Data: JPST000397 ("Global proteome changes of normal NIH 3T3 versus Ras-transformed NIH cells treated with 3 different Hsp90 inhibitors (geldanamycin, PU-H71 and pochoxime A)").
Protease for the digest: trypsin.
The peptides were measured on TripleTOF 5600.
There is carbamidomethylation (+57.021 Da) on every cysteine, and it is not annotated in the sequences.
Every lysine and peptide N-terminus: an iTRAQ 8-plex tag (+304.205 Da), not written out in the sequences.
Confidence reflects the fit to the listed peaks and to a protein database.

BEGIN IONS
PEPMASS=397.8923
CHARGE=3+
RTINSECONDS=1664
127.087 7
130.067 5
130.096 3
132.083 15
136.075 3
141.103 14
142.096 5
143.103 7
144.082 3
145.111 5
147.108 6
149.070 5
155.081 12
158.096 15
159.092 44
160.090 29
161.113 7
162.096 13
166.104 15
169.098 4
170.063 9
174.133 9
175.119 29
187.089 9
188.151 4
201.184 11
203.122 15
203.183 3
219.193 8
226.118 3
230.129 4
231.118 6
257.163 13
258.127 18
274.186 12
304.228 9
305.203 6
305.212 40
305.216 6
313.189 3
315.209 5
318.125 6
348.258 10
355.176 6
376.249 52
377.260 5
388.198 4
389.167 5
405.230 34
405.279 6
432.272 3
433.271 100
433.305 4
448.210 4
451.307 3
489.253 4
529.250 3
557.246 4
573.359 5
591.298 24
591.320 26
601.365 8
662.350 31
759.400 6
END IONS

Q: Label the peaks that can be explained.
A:
175.119,y_1
274.186,y_2
405.230,y_3
203.122,y_3²⁺
591.298,y_4
662.350,y_5
759.400,y_6
376.249,b_1
433.271,b_2
601.365,b_4
257.163,y_2-NH3
388.198,y_3-NH3
348.258,a_1
405.279,a_2
127.087,internal GP-CO
141.103,internal PA-CO
155.081,internal GP
169.098,internal PA
226.118,internal GPA
231.118,internal MV
318.125,internal WM
355.176,internal PAW
389.167,internal AWM
159.092,imm. W
305.212,intact tag

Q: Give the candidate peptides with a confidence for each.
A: AGPAWMVR 0.99